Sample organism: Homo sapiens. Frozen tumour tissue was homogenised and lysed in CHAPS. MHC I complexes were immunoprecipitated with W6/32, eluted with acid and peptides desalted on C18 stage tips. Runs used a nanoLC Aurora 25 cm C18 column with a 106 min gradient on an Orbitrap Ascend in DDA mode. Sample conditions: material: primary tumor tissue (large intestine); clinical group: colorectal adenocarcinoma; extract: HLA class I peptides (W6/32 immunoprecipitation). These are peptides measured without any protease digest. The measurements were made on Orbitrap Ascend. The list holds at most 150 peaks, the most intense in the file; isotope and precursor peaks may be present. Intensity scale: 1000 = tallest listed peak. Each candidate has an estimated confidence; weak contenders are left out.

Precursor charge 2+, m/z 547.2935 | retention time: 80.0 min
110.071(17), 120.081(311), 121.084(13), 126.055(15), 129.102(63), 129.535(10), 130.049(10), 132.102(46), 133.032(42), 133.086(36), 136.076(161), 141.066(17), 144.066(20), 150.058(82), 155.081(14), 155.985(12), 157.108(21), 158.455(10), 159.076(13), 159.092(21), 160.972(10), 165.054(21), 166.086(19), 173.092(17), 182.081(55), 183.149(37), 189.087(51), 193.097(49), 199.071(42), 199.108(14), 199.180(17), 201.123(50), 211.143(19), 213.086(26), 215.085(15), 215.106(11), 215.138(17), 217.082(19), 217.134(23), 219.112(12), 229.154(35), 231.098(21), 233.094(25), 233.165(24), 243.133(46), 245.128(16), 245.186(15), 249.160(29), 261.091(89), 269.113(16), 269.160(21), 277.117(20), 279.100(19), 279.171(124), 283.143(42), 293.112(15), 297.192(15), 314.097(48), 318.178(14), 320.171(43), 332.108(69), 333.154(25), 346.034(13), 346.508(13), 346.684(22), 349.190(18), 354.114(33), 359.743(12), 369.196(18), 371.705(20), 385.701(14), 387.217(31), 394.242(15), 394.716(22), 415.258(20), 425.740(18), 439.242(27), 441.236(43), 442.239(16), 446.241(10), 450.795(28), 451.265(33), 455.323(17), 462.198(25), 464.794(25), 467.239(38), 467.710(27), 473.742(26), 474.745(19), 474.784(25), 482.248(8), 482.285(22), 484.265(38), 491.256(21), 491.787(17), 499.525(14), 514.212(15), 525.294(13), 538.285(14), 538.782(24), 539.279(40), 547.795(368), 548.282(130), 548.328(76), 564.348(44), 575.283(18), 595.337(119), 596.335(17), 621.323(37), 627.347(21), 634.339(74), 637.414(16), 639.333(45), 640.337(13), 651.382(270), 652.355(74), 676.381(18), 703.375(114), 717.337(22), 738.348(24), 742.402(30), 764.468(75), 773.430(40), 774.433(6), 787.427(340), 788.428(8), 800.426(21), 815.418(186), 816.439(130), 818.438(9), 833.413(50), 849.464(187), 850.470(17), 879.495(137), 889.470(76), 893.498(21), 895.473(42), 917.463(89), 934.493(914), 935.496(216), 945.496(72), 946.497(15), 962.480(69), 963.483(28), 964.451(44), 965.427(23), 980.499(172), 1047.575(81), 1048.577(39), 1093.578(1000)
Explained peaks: 1093.578 is prec, 934.493 is a7, 787.427 is a6, 120.081 is Imm-F, 935.496 is a7 13C, 815.418 is b6, 136.076 is Imm-Y, 279.171 is y2, 595.337 is b4, 652.355 is b5, 634.339 is b5-H2O, 962.480 is b7, 132.102 is y1, 320.171 is b2, 467.239 is b3, 963.483 is b7 13C, 439.242 is a3, 538.782 is prec-NH3 2+, 627.347 is y5, 538.285 is prec-H2O 2+, 121.084 is Imm-F 13C, 788.428 is a6 13C
Peptide candidates: {"RYFKGYFL": 0.99}
Intensity explained: 44%
Bond coverage: 6 of 7
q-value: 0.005
From protein: Glycerophosphocholine phosphodiesterase GPCPD1 (GPCPD1, Q9NPB8)
Location: 67-74
Taxon: Homo sapiens
Measured neutral mass: 1092.572 Da